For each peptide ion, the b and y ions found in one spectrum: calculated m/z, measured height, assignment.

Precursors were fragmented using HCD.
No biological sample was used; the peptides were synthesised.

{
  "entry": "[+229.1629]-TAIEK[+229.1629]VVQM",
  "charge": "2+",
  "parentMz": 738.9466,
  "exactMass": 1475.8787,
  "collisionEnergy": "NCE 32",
  "moz": [600.392,664.421,550.858,501.323,1146.675,331.218,402.255,644.382,962.554,515.339,833.512,1075.638,1100.708,1001.640,1199.776,278.117],
  "intensity": [1000,990,800,370,210,180,170,170,170,150,150,150,100,90,80,50],
  "annotation": ["b7²⁺","b8²⁺","b6²⁺","b5²⁺","y8","b1","b2","b4","y6","b3","y5","y7","b6","b5","b7","y2"]
}

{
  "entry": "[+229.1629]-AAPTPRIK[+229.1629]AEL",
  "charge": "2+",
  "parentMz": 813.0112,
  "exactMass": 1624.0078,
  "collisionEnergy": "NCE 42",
  "moz": [301.207,372.244,1253.778,689.440,570.345,1324.815,747.464,802.524,1055.677,647.424,528.342,627.393,469.297,682.943,412.253,823.499,662.911,936.583],
  "intensity": [1000,760,220,200,190,120,90,90,90,80,60,60,50,50,40,40,30,20],
  "annotation": ["b1","b2","y9","y4","b4","y10","b10²⁺","y5","y7","b8²⁺","y7²⁺","y9²⁺","b3","b9²⁺","b6²⁺","b6","y10²⁺","b7"]
}

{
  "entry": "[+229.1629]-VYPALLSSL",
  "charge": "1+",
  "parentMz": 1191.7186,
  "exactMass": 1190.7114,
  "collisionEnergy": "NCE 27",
  "moz": [492.302,886.560,773.476,329.239,863.487,973.592,660.392,700.424,1060.624,589.355,532.334],
  "intensity": [1000,750,680,360,350,350,330,330,210,50,20],
  "annotation": ["b2","b6","b5","b1","y8","b7","b4","y7","b8","b3","y5"]
}

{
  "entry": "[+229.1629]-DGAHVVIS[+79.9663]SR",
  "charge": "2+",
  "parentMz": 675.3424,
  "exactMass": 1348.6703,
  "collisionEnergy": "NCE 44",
  "moz": [610.315,473.256,175.119,345.197,709.383,355.195,402.219,262.151,808.451,404.729,921.536,1005.488],
  "intensity": [1000,720,410,330,330,320,230,220,100,70,20,20],
  "annotation": ["b4","b3","y1","b1","b5","b5²⁺","b2","y2","b6","b6²⁺","b7","y9"]
}